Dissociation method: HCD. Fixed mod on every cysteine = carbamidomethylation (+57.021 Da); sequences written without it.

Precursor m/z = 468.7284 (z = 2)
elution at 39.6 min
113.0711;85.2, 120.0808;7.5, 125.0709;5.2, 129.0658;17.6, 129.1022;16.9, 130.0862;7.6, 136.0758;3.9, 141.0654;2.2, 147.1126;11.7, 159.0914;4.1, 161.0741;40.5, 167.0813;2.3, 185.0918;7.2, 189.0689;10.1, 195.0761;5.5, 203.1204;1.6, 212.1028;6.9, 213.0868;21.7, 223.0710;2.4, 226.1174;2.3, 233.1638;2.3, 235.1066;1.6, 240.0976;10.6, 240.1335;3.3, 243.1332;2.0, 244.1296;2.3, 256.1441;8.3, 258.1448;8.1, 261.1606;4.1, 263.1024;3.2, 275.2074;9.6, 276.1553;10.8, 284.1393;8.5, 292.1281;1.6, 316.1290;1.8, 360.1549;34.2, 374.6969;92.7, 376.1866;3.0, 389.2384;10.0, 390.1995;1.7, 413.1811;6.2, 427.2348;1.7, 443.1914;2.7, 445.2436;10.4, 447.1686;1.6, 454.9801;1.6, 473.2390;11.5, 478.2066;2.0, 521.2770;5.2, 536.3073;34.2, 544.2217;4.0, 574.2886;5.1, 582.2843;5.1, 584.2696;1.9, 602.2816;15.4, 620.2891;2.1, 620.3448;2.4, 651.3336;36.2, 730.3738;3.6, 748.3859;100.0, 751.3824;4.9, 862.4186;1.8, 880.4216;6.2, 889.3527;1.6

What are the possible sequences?
GMPDFLEK, confident, 99%

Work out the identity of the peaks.
147.1126 y1 +K | 276.1553 y2 +E | 389.2384 y3 +L | 536.3073 y4 +F | 651.3336 y5 +D | 748.3859 y6 +P | 374.6969 y6 2+ | 189.0689 b2 +GM | 129.1022 y1-H2O | 130.0862 y1-NH3 | 258.1448 y2-H2O | 730.3738 y6-H2O | 161.0741 a2 | 185.0918 int(PD-CO) | 213.0868 int(PD) | 233.1638 int(FL-CO) | 235.1066 int(DF-CO) | 243.1332 int(LE) | 261.1606 int(FL) | 263.1024 int(DF) | 360.1549 int(PDF) | 376.1866 int(DFL) | 390.1995 int(FLE) | 473.2390 int(PDFL) | 602.2816 int(PDFLE) | 120.0808 immonium F

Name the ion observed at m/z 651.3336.
Peak at m/z 651.3336, assigned y5: the last 5 residues (DFLEK), charge 1+.